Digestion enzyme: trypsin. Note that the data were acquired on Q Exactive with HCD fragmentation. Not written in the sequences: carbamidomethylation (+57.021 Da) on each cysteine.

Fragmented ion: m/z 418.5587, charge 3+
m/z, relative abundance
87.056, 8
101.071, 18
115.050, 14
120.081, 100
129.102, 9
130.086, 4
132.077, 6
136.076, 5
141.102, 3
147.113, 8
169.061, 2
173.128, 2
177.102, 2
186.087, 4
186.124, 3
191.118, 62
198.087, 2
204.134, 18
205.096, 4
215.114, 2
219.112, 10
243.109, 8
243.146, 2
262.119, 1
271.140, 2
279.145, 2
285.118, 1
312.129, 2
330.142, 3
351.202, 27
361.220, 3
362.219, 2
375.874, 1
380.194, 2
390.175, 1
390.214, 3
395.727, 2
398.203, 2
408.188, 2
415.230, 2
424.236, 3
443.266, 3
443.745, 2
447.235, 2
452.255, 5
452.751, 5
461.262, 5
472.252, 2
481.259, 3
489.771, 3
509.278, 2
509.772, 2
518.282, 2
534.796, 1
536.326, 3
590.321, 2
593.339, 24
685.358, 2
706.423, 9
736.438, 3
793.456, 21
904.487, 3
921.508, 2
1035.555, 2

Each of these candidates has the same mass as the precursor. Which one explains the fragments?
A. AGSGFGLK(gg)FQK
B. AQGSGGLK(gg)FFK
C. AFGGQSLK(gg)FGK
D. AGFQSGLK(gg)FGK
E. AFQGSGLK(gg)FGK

C (AFGGQSLK(gg)FGK). b and y ions matched to peaks: 1 for A, 1 for B, 12 for C, 6 for D and 8 for E.

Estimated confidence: very high
Peak identities:
mz,ion
87.056,int GG-28
101.071,imm Q
115.050,int GG
120.081,imm F
129.102,y1-18
130.086,y1-17
147.113,y1
177.102,int FG-28
186.087,int GQ
186.124,y2-18
191.118,a2
204.134,y2
205.096,int FG
219.112,b2
243.109,int GGQ
262.119,int FGG
330.142,int GGQS
351.202,y3
362.219,int K(gg)F-28
390.175,int FGGQ
390.214,int K(gg)F
447.235,int K(gg)FG
452.255,y7-18^2+
452.751,y7-17^2+
461.262,y7^2+
481.259,y8-17^2+
489.771,y8^2+
509.278,y9-18^2+
509.772,y9-17^2+
518.282,y9^2+
593.339,y4
706.423,y5
793.456,y6
904.487,y7-17
921.508,y7
1035.555,y9